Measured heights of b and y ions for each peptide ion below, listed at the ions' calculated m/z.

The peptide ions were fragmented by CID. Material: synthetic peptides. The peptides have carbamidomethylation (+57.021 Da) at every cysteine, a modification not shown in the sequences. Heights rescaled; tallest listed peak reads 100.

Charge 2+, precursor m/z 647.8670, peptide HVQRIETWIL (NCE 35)
237.135 <4> [b2]
245.186 <2> [y2]
317.693 <1> [b5 2+]
365.193 <1> [b3]
382.214 <1> [b6 2+]
431.265 <1> [y3]
432.738 <5> [b7 2+]
465.774 <1> [y7 2+]
521.294 <1> [b4]
525.778 <72> [b8 2+]
532.313 <2> [y4]
582.320 <100> [b9 2+]
634.378 <2> [b5]
661.356 <1> [y5]
763.421 <8> [b6]
774.440 <1> [y6]
864.469 <6> [b7]
930.541 <1> [y7]
1050.548 <10> [b8]
1058.599 <10> [y8]
1157.668 <3> [y9]
1163.632 <1> [b9]

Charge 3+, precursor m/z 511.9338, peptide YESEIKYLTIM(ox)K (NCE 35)
147.113 <1> [y1]
204.120 <1> [y3 2+]
254.644 <1> [y4 2+]
293.113 <15> [b2]
294.148 <4> [y2]
311.186 <1> [y5 2+]
375.687 <1> [b6 2+]
380.145 <1> [b3]
392.717 <2> [y6 2+]
407.232 <2> [y3]
456.765 <2> [y7 2+]
457.219 <2> [b7 2+]
508.280 <1> [y4]
509.188 <1> [b4]
513.307 <1> [y8 2+]
513.761 <1> [b8 2+]
564.285 <1> [b9 2+]
577.828 <1> [y9 2+]
621.344 <100> [y10 2+]
621.364 <100> [y5]
622.272 <19> [b5]
685.865 <16> [y11 2+]
694.344 <1> [b11 2+]
750.367 <1> [b6]
784.427 <7> [y6]
912.522 <1> [y7]
913.430 <1> [b7]
1025.606 <1> [y8]
1026.514 <1> [b8]
1127.562 <1> [b9]
1240.646 <1> [b10]
1241.681 <1> [y10]

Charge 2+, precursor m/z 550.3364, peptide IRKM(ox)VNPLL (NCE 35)
245.186 <1> [y2]
270.192 <2> [b2]
273.165 <1> [b4 2+]
322.699 <1> [b5 2+]
342.239 <9> [y3]
379.721 <3> [b6 2+]
398.287 <1> [b3]
415.744 <1> [y7 2+]
428.247 <9> [b7 2+]
456.282 <2> [y4]
484.789 <100> [b8 2+]
493.794 <10> [y8 2+]
545.323 <1> [b4]
555.350 <1> [y5]
644.391 <5> [b5]
702.385 <1> [y6]
758.434 <20> [b6]
830.480 <1> [y7]
855.487 <1> [b7]
968.571 <1> [b8]
986.582 <1> [y8]

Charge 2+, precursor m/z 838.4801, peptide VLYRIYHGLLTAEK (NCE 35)
276.155 <5> [y2]
347.193 <11> [y3]
366.219 <1> [y7 2+]
376.223 <1> [b3]
448.240 <24> [y4]
473.269 <6> [b7 2+]
501.780 <36> [b8 2+]
516.280 <2> [y9 2+]
532.324 <16> [b4]
558.322 <53> [b9 2+]
561.324 <20> [y5]
614.864 <38> [b10 2+]
645.408 <9> [b5]
665.388 <13> [b11 2+]
674.408 <8> [y6]
700.906 <27> [b12 2+]
731.430 <40> [y7]
732.404 <20> [y12 2+]
765.427 <100> [b13 2+]
788.946 <7> [y13 2+]
808.472 <38> [b6]
868.489 <21> [y8]
945.531 <70> [b7]
1002.552 <13> [b8]
1031.552 <13> [y9]
1115.636 <44> [b9]
1144.636 <9> [y10]
1228.720 <46> [b10]
1300.737 <1> [y11]
1329.768 <8> [b11]
1400.805 <18> [b12]
1463.801 <2> [y12]
1529.848 <8> [b13]
1576.885 <1> [y13]

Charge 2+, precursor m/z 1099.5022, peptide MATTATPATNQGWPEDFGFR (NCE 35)
322.187 <2> [y2]
379.209 <2> [y3]
405.180 <1> [b4]
476.217 <1> [b5]
526.277 <10> [y4]
577.265 <6> [b6]
641.304 <7> [y5]
674.318 <2> [b7]
727.328 <5> [y12 2+]
745.355 <2> [b8]
762.847 <3> [y13 2+]
770.347 <2> [y6]
811.373 <9> [y14 2+]
846.403 <1> [b9]
861.897 <12> [y15 2+]
867.400 <100> [y7]
897.416 <4> [y16 2+]
947.940 <5> [y17 2+]
998.463 <8> [y18 2+]
1033.982 <5> [y19 2+]
1053.479 <13> [y8]
1088.504 <3> [b11]
1110.500 <14> [y9]
1145.526 <3> [b12]
1238.559 <6> [y10]
1331.605 <29> [b13]
1352.602 <13> [y11]
1428.658 <2> [b14]
1453.650 <8> [y12]
1524.687 <4> [y13]
1557.700 <3> [b15]
1621.739 <65> [y14]
1672.727 <6> [b16]
1722.787 <14> [y15]
1793.824 <2> [y16]
1819.796 <4> [b17]
1876.817 <1> [b18]
1894.872 <1> [y17]

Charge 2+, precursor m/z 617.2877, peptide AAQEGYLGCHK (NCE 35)
271.140 <9> [b3]
284.172 <8> [y2]
307.658 <1> [y5 2+]
389.189 <1> [y6 2+]
400.183 <13> [b4]
417.700 <2> [y7 2+]
444.202 <12> [y3]
457.204 <4> [b5]
482.221 <4> [y8 2+]
501.224 <68> [y4]
544.235 <1> [b10 2+]
546.251 <46> [y9 2+]
581.769 <36> [y10 2+]
614.308 <1> [y5]
620.267 <1> [b6]
733.352 <14> [b7]
777.371 <27> [y6]
790.373 <4> [b8]
834.393 <100> [y7]
950.404 <4> [b9]
963.435 <56> [y8]
1087.463 <13> [b10]
1091.494 <5> [y9]
1162.531 <1> [y10]

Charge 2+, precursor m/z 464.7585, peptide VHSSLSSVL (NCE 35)
132.102 <2> [y1]
231.170 <6> [y2]
237.135 <1> [b2]
306.161 <1> [b6 2+]
318.202 <2> [y3]
324.167 <1> [b3]
349.677 <3> [b7 2+]
399.211 <100> [b8 2+]
405.234 <5> [y4]
411.199 <1> [b4]
415.224 <1> [y8 2+]
518.318 <1> [y5]
524.283 <7> [b5]
605.350 <1> [y6]
611.315 <5> [b6]
692.383 <4> [y7]
698.347 <18> [b7]
797.415 <63> [b8]

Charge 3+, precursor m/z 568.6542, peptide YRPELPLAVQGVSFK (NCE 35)
191.110 <1> [y3 2+]
209.116 <1> [b3 2+]
269.155 <1> [y5 2+]
273.637 <1> [b4 2+]
294.181 <7> [y2]
320.172 <1> [b2]
330.179 <2> [b5 2+]
333.184 <6> [y6 2+]
378.706 <23> [b6 2+]
381.213 <38> [y3]
382.719 <17> [y7 2+]
417.224 <1> [b3]
418.237 <14> [y8 2+]
435.248 <38> [b7 2+]
470.766 <100> [b8 2+]
474.779 <1> [y9 2+]
480.282 <11> [y4]
520.300 <87> [b9 2+]
523.306 <43> [y10 2+]
537.303 <63> [y5]
546.267 <4> [b4]
579.848 <1> [y11 2+]
584.330 <56> [b10 2+]
612.840 <23> [b11 2+]
659.351 <24> [b5]
662.375 <46> [b12 2+]
665.362 <58> [y6]
692.895 <2> [y13 2+]
705.891 <26> [b13 2+]
756.404 <1> [b6]
764.430 <39> [y7]
770.946 <9> [y14 2+]
779.425 <14> [b14 2+]
835.467 <26> [y8]
869.488 <11> [b7]
940.525 <20> [b8]
948.551 <4> [y9]
1039.594 <4> [b9]
1045.604 <1> [y10]
1224.674 <1> [b11]